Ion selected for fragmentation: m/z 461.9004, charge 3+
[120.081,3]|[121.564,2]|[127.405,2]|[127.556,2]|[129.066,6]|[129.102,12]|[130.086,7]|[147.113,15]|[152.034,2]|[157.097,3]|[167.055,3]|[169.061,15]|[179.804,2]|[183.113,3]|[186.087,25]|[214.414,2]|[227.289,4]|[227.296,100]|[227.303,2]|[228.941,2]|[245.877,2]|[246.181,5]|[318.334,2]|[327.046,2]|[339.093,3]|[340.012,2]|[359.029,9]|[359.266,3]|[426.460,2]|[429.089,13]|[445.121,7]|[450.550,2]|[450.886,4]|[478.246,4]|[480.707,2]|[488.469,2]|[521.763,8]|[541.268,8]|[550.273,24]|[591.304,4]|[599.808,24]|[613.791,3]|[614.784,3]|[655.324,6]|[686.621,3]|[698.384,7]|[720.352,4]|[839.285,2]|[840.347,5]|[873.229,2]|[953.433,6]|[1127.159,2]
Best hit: GQVGSEQHSDIVK
ID confidence: 99%
Alternative assignments: n/a
Mods: none
Molecular formula: C57H94N18O22
Explained intensity: 42%
Bond coverage: 8 of 12
Organism: Homo sapiens
Measured neutral mass: 1382.679 Da
Residues whose order the peaks leave open: G1-Q2, E6-Q7, H8-D10
What each peak is:
129.10  y1-H2O
130.09  y1-NH3
147.11  y1
169.06  b2-NH3
186.09  b2
246.18  y2
359.27  y3
478.25  y8++
521.76  y9++
541.27  y10-H2O++
550.27  y10++
599.81  y11++
655.32  y12-NH3++
698.38  y6

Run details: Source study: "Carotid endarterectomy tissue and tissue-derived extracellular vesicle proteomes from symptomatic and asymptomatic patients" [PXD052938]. Organism of origin: Homo sapiens. Protein digestion was performed with trypsin. Fragmentation was carried out by HCD, with Orbitrap Exploris 480 as the instrument.